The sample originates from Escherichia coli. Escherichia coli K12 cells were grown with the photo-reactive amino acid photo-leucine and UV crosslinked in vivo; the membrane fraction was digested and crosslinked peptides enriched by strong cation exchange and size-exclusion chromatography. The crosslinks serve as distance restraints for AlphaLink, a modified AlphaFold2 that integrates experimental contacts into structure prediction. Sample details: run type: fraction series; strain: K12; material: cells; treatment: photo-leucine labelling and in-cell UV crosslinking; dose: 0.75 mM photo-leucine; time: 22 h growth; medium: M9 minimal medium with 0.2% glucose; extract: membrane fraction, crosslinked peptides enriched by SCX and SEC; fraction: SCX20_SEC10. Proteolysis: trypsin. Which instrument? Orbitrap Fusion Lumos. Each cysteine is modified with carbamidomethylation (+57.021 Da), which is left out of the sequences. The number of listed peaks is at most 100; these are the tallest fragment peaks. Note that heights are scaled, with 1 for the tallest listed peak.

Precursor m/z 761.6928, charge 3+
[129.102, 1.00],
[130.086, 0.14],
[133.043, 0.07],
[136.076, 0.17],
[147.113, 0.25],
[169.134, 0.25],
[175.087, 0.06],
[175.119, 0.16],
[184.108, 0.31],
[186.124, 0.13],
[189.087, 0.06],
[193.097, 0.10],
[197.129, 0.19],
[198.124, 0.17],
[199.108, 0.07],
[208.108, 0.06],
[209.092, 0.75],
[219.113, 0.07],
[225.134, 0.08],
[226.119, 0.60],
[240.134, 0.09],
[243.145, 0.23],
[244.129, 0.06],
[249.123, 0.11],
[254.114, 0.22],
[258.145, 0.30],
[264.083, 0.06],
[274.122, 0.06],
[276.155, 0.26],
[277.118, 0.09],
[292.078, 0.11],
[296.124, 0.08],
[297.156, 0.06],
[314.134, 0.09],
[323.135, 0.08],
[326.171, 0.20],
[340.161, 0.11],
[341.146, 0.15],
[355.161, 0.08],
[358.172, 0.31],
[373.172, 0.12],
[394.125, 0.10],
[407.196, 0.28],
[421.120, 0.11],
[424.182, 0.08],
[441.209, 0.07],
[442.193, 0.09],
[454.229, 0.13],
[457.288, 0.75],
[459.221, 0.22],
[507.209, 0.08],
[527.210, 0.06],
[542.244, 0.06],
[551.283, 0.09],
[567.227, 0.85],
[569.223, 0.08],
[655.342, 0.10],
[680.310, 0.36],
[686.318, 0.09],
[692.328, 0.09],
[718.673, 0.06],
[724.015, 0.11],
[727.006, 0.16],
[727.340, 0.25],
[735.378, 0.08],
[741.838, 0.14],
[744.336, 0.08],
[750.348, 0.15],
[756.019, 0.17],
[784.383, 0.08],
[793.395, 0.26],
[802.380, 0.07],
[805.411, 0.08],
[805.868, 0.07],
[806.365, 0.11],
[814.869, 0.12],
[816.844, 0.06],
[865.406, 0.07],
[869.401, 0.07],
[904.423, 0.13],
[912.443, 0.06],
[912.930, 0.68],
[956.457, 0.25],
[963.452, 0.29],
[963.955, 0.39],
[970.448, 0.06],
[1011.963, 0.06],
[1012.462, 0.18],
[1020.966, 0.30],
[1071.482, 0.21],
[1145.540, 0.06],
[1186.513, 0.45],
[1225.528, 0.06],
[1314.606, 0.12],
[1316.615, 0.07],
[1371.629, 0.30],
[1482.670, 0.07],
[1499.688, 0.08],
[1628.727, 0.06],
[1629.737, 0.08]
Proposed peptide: NKDTPVEQGKDDYLICMEK
Assignment confidence: secure
Chemical formula: C96H155N25O35S2; Monoisotopic mass: 2282.0559 Da; Backbone bonds with an ion: 16 of 18; Protein: Dihydroorotate dehydrogenase (quinone) (pyrD, P0A7E2); Position in protein: 143-161; Organism: Escherichia coli; Observed mass: 2282.057 Da; Order not fixed by the main ion series: N1-K2, P5-V6
Identified fragments:
  129.102 y1-H2O+
  130.086 y1-NH3+
  133.043 immonium C(cam)
  136.076 immonium Y
  147.113 y1+
  169.134 int(PV-CO)
  186.124 int(GK)
  197.129 int(PV)
  199.108 int(TP)
  225.134 b2-H2O+
  226.119 b2-NH3+
  243.145 b2+
  244.129 int(KD)
  258.145 y2-H2O+
  264.083 int(CM-CO)
  274.122 int(IC)
  276.155 y2+
  292.078 int(CM)
  296.124 int(DTP-H2O)
  314.134 int(DTP)
  326.171 int(PVE)
  340.161 b3-H2O+
  341.146 b3-NH3+
  358.172 b3+
  394.125 int(DDY)
  407.196 y3+
  421.120 int(CME)
  441.209 b4-H2O+
  442.193 b4-NH3+
  454.229 int(PVEQ)
  459.221 b4+
  507.209 int(DDYL)
  567.227 y4+
  655.342 b6+
  680.310 y5+
  686.318 y11++
  741.838 y12-NH3++
  750.348 y12++
  756.019 p-NH3+++
  784.383 b7+
  793.395 y6+
  802.380 b14++
  805.868 y13-H2O++
  806.365 y13-H2O++ isotope
  814.869 y13++
  904.423 y15-NH3++
  912.443 b8+
  912.930 y15++
  956.457 y7+
  963.452 y16++
  963.955 y16++ isotope
  1011.963 y17-H2O++
  1012.462 y17-NH3++
  1020.966 y17++
  1071.482 y8+
  1186.513 y9+
  1314.606 y10+
  1371.629 y11+
  1482.670 y12-NH3+
  1499.688 y12+
  1628.727 y13+
  1629.737 y13+ isotope